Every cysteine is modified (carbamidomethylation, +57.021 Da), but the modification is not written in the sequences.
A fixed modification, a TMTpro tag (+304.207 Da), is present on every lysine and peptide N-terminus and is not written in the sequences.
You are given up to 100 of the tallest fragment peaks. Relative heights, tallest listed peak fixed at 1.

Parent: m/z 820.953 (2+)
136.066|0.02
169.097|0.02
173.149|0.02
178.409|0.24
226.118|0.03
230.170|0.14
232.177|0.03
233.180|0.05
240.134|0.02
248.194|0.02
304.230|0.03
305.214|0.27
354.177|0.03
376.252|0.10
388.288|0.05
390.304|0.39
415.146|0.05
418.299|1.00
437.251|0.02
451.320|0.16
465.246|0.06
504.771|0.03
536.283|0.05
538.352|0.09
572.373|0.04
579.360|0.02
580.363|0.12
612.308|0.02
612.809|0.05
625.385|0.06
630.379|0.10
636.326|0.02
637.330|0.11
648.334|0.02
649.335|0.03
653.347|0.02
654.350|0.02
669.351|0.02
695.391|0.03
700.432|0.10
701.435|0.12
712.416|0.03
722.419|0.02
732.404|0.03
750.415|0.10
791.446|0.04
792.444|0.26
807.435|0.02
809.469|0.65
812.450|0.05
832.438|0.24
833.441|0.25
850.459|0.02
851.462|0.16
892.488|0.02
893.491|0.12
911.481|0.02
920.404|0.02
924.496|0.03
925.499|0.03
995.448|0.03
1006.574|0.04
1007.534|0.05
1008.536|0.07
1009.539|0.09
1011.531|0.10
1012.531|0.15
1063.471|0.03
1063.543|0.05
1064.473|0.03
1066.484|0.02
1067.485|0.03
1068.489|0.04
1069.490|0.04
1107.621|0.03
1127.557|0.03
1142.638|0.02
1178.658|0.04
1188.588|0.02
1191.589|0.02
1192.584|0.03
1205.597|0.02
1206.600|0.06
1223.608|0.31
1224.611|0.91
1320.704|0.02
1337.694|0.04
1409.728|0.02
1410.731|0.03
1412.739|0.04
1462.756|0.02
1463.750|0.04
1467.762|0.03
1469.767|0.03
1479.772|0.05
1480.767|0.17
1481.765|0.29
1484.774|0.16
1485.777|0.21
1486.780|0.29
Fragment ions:
ion	m/z
y1	451.32
y2	538.35
y3	625.39
y4	712.42
y5	809.47
y6	924.50
y7	1011.53
y9	1223.61
y9^2+	612.31
b1	418.30
b3	630.38
b5	832.44
y4-NH3	695.39
y5-NH3	792.44
y9-H2O	1205.60
b6-H2O	911.48
a1	390.30
int. PDSD	415.15
cleaved tag	305.21
b5 iso1	833.44
Leading candidate: IPDSDPSSSK
Certainty: very strong
Modifications: only the fixed ones | Molecular formula: C58[13C]14H119N13[15N]4O25 | Explained intensity: 42% | Organism: Homo sapiens | Measured neutral mass: 1639.891 Da

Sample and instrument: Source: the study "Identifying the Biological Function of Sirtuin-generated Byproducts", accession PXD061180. The sample was taken from Homo sapiens. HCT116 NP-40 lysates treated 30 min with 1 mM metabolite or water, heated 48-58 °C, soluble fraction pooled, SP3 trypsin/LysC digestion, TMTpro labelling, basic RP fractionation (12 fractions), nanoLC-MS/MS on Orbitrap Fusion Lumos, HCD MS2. Recorded for this sample: strain: HCT116; material: cell lysate; extract: soluble fraction after 48-58 °C heat gradient; multiplexed treatments: water control, O-acetyl-ADP-ribose, ADP-ribose, nicotinamide, NAD, AMP (1 mM each). The proteins were cleaved with trypsin. Instrument and fragmentation method: Orbitrap Fusion Lumos, HCD.